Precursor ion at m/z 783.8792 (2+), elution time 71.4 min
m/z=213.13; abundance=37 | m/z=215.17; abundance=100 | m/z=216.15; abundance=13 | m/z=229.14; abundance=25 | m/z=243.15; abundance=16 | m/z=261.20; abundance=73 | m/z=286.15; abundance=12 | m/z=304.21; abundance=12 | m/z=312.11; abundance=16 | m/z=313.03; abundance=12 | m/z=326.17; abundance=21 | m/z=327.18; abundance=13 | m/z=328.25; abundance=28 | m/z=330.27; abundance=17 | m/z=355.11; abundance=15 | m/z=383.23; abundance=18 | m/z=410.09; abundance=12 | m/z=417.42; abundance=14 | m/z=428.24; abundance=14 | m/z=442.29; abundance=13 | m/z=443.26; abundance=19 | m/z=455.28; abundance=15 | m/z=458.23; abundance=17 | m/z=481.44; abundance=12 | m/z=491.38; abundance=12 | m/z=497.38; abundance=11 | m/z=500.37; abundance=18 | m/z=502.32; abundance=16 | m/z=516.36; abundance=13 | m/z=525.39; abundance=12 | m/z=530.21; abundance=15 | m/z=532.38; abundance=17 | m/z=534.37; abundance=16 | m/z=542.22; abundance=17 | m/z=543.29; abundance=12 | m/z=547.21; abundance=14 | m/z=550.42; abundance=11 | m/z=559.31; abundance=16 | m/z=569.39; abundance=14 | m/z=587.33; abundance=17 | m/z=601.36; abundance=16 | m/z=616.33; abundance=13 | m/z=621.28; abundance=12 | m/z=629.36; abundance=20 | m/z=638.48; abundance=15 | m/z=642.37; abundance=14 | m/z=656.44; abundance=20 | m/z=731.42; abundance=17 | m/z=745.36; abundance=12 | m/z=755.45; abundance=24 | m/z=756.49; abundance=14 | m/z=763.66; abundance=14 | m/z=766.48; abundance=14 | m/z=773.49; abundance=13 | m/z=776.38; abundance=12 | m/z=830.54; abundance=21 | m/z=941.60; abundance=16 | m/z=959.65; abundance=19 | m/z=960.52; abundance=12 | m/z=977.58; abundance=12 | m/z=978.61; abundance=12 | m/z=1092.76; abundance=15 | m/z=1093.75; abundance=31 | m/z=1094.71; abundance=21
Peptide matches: {"DVLDGSSVGFVETLE": 0.99}
Modifications: none | Chemical formula: C68H107N15O27 | Calculated monoisotopic mass: 1565.7461 Da | Mass error: -1.4 ppm | Share of listed intensity explained: 36% | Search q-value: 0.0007
Ion assignments:
* 215.17 = b2
* 243.15 = y2-H2O
* 261.20 = y2
* 328.25 = b3
* 443.26 = b4
* 491.38 = y4
* 500.37 = b5
* 559.31 = a6
* 569.39 = b6-H2O
* 587.33 = b6
* 656.44 = b7-H2O
* 755.45 = b8-H2O
* 756.49 = b8-H2O isotope
* 773.49 = b8
* 830.54 = b9
* 977.58 = b10

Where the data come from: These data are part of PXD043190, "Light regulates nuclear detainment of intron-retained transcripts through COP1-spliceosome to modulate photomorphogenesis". Taxon: Arabidopsis thaliana. Digested with trypsin. Instrument = Orbitrap Fusion; fragmentation = HCD. Expect fragment mass errors of up to 0.5 m/z.